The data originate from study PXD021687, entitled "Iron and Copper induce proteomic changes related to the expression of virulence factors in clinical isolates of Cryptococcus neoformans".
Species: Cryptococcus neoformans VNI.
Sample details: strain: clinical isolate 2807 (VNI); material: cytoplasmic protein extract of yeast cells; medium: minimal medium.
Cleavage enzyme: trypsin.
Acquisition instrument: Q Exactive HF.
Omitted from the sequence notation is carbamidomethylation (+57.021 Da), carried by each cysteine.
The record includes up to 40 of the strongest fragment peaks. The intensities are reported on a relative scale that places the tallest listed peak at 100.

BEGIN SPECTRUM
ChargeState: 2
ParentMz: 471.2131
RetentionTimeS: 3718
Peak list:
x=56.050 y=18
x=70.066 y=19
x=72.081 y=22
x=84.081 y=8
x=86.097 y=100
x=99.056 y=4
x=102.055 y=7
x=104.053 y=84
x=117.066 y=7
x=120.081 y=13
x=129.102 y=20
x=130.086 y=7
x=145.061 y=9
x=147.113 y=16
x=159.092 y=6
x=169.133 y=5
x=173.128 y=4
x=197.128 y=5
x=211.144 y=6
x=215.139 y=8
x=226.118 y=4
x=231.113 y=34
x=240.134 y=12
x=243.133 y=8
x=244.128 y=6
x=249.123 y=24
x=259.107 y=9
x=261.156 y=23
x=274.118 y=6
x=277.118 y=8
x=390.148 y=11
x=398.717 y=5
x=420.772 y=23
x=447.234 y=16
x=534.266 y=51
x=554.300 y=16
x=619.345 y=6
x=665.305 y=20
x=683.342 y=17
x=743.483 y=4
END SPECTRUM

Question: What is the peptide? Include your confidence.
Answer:
#1 EFMSWNK | firm

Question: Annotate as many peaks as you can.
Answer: {"Imm-M": 104.053, "y4": 534.266, "a2": 249.123, "y2": 261.156, "y5": 665.305, "y1-H2O": 129.102, "y3": 447.234, "y1": 147.113, "Imm-F": 120.081, "b3-H2O": 390.148, "b2-H2O": 259.107, "b2": 277.118, "Imm-K-NH3": 84.081, "a1": 102.055, "y1-NH3": 130.086, "Imm-W": 159.092, "internal SW": 274.118, "y2-NH3": 244.128}

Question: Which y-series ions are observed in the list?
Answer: y1, y2, y3, y4 and y5.

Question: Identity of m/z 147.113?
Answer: Ion: y1. m/z: 147.113. Corresponds to the last residue (K), charge 1+.

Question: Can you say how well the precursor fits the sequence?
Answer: The calculated value is m/z 471.2129, and the resulting error is +0.4 ppm.